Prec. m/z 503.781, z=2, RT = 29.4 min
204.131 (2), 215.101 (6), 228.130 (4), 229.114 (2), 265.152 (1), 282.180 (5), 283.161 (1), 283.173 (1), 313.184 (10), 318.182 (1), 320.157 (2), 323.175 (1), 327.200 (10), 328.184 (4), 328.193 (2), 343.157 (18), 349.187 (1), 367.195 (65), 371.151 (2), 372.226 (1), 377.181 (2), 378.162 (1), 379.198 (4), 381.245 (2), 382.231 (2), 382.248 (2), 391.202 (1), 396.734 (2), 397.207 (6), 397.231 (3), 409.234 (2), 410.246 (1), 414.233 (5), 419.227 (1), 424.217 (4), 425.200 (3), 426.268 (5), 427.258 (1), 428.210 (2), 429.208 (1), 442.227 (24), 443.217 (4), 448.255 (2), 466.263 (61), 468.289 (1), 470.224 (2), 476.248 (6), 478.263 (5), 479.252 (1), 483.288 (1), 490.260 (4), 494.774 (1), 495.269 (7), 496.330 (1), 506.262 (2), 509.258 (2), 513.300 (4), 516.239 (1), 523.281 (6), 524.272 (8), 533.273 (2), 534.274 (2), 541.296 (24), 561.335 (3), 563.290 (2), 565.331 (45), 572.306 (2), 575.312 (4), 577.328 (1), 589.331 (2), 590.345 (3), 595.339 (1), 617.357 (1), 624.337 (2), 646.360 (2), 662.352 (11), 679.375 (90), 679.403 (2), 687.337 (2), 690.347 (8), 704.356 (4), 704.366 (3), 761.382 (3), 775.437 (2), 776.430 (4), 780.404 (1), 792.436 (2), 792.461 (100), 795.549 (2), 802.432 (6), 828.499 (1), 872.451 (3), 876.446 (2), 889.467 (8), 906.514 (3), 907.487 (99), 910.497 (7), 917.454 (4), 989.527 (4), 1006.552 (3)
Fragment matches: y2 at 204.13; y3 at 367.20; y4 at 466.26; y5 at 565.33; y5²⁺ at 283.17; y6 at 679.38; y7 at 792.46; y7²⁺ at 396.73; y8 at 907.49; b2 at 215.10; b3 at 328.18; b4 at 442.23; b5 at 541.30; y3-H2O at 349.19; y4-H2O at 448.26; y6-NH3 at 662.35; y7-NH3 at 775.44; y8-H2O at 889.47; b4-H2O at 424.22; b4-NH3 at 425.20; b5-H2O at 523.28; b5-NH3 at 524.27; a4 at 414.23; a5 at 513.30; parent-H2O²⁺ at 494.77; parent-NH3²⁺ at 495.27; parent at 1006.55; int. NVV at 313.18; int. VYG at 320.16; int. LNV at 327.20; int. DLN at 343.16; int. VVYG at 419.23; int. LNVV at 426.27; int. NVVY at 476.25
Rank 1: VDLNVVYGK (almost certain)
PTMs: none
Formula: C46H75N11O14
Bond coverage: 7 of 8
From protein: TonB-dependent outer membrane receptor (CCNA_01738, A0A0H3C848)
Protein's organism: Caulobacter vibrioides

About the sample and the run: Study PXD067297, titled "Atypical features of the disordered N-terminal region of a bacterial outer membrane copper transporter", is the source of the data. The sample comes from Caulobacter vibrioides NA1000. Recorded for this sample: strain: NA1000; medium: PYE. Proteolysis: trypsin. Note that the instrument was timsTOF Pro.